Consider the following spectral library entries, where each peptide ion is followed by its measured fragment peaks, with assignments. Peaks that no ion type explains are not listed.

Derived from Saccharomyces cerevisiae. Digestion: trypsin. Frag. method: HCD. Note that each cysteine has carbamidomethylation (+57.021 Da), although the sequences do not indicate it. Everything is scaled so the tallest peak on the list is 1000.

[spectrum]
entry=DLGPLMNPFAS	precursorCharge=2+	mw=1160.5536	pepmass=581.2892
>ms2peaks
838.42 : 100 b8
741.37 : 406 b7
724.34 : 345 b7-17
723.36 : 88 b7-18
627.32 : 130 b6
609.31 : 56 b6-18
535.26 : 87 y5
496.28 : 137 b5
456.23 : 147 internal PLMN
430.21 : 76 internal NPFA
421.21 : 230 y4
403.20 : 88 y4-18
383.20 : 55 b4
359.18 : 103 internal LMN
316.17 : 117 internal PFA
286.14 : 95 b3
268.17 : 124 internal LGP
245.13 : 174 internal PF
229.12 : 304 b2
219.12 : 60 internal FA
217.14 : 250 internal PF-28
212.11 : 66 internal NP
211.15 : 104 internal PL
201.13 : 1000 a2
183.15 : 91 internal PL-28
177.09 : 319 y2
159.08 : 112 y2-18
155.08 : 64 internal GP
120.08 : 476 immonium F
106.05 : 256 y1
86.10 : 311 immonium L/I
Conf.: secure, 99%